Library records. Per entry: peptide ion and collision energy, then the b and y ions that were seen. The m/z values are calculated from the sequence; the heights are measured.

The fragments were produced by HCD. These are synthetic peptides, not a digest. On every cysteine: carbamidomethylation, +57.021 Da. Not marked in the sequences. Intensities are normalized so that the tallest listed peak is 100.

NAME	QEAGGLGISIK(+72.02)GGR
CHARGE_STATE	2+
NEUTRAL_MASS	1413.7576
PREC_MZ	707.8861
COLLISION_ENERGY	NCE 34
m/z	相対強度	帰属
175.119	88	y1
232.140	16	y2
258.108	35	b2
289.162	22	y3
329.146	13	b3
401.743	6	y7++
489.278	23	y4
602.362	14	y5
689.394	68	y6
802.478	17	y7
859.500	100	y8
972.584	15	y9
1029.605	19	y10
1086.627	39	y11
1157.664	67	y12

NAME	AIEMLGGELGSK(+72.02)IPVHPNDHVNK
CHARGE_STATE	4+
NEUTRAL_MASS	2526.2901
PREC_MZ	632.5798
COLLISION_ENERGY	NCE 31
m/z	相対強度	帰属
147.113	12	y1
185.128	91	b2
261.156	37	y2
314.171	65	b3
320.826	1	y8+++
360.224	8	y3
386.200	6	y10+++
412.206	7	y7++
445.212	31	b4
480.736	23	y8++
490.600	2	y12+++
497.283	20	y4
519.611	3	y13+++
530.270	1	y9++
538.618	4	y14+++
558.296	15	b5
576.313	8	y15+++
578.797	100	y10++
612.310	6	y5
615.317	14	b6
629.821	1	b12++
635.339	45	y11++
638.334	3	y17+++
657.341	2	y18+++
672.339	8	b7
695.036	3	y19+++
726.353	7	y6
735.397	14	y12++
738.716	1	y20+++
778.913	12	y13++
784.424	1	b15++
794.402	1	b22+++
801.381	20	b8
807.423	93	y14++
823.406	55	y7
863.965	35	y15++
914.465	5	b9
928.487	6	y16++
956.997	3	y17++
958.501	1	b18++
960.465	13	y8
971.487	1	b10
985.508	19	y18++
1042.050	4	y19++
1059.533	2	y9
1156.586	72	y10
1258.635	1	b12
1269.670	7	y11
1469.786	1	y12
1556.818	1	y13
1613.839	1	y14

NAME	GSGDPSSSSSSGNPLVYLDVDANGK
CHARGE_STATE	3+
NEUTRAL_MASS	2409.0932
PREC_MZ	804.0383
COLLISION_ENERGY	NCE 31
m/z	相対強度	帰属
145.061	30	b2
147.113	43	y1
202.082	7	b3
204.134	50	y2
302.158	17	y6++
317.109	56	b4
318.177	46	y3
389.214	48	y4
414.162	18	b5
416.214	12	y8++
501.194	8	b6
504.241	75	y5
588.226	32	b7
603.310	62	y6
675.258	11	b8
718.337	66	y7
762.290	11	b9
831.421	73	y8
849.322	3	b10
936.354	4	b11
993.376	12	b12
994.484	95	y9
1093.552	41	y10
1107.418	100	b13
1133.527	2	y23++
1204.471	5	b14
1303.689	9	y12
1317.555	6	b15
1648.818	3	y16

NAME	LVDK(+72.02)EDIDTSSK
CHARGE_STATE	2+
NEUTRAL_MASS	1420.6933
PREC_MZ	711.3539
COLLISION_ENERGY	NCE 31
m/z	相対強度	帰属
147.113	90	y1
213.160	69	b2
234.145	45	y2
321.177	33	y3
328.187	14	b3
422.225	99	y4
537.251	83	y5
547.764	14	y9++
551.269	59	b9++
605.278	61	y10++
765.362	49	y7
885.456	7	b7
894.405	86	y8
1000.483	8	b8
1094.521	29	y9
1209.548	100	y10
1308.617	16	y11

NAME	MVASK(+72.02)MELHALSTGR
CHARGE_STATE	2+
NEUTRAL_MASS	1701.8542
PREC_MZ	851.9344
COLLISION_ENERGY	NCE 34
m/z	相対強度	帰属
175.119	23	y1
231.116	57	b2
232.140	10	y2
302.153	24	b3
333.188	12	y3
371.204	4	y7++
389.185	5	b4
420.220	37	y4
533.304	32	y5
557.787	4	y10++
589.301	7	b5
604.341	59	y6
657.845	12	y11++
701.361	27	y12++
720.342	2	b6
736.880	36	y13++
741.400	86	y7
786.414	8	y14++
849.384	6	b7
854.484	58	y8
962.469	2	b8
983.527	72	y9
1099.527	7	b9
1114.567	100	y10
1170.565	10	b10
1283.649	6	b11
1314.683	33	y11
1401.715	52	y12
1472.753	58	y13

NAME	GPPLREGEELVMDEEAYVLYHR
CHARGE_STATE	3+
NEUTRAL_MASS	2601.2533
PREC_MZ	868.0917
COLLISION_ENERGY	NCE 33
m/z	相対強度	帰属
155.081	25	b2
175.119	100	y1
261.163	17	b5++
312.178	19	y2
483.238	19	b9++
539.780	46	b10++
588.325	67	y4
687.394	48	y5
819.403	25	y13++
836.426	26	b8
850.457	62	y6
921.494	76	y7
965.469	61	b9
1050.537	84	y8
1078.553	74	b10
1177.621	41	b11
1179.579	33	y9
1214.578	74	b21++
1224.597	24	y20++
1294.606	61	y10
1425.647	68	y11